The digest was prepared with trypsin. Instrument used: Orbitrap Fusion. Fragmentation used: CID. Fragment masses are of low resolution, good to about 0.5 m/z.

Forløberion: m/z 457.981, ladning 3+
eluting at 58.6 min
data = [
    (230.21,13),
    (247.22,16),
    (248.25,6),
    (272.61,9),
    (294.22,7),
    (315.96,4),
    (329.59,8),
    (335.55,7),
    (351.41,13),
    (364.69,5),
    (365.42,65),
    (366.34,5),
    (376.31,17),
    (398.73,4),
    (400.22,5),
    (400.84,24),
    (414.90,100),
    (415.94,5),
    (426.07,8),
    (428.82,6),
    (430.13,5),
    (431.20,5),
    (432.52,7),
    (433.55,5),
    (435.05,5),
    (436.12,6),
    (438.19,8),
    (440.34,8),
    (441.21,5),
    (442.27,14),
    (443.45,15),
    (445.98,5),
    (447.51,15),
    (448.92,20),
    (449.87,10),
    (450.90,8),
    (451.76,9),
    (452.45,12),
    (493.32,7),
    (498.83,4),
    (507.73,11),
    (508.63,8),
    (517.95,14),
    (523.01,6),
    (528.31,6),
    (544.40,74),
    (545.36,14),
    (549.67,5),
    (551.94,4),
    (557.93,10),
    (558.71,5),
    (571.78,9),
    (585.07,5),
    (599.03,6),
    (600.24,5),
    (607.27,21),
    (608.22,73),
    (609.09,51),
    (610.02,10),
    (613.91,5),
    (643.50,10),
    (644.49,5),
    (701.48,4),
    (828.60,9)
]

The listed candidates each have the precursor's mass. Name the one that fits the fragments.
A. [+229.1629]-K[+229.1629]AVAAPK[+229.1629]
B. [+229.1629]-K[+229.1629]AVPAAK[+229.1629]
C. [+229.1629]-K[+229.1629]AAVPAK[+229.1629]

The peptide is [+229.1629]-K[+229.1629]AAVPAK[+229.1629] (C).

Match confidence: 99%
Peak labels: b3^2 365.42; y1 376.31; b4^2 414.90; y2 447.51; b6^2 498.83; y3 544.40; y3 13C 545.36; y4 643.50; y4 13C 644.49; a3 701.48; b4 828.60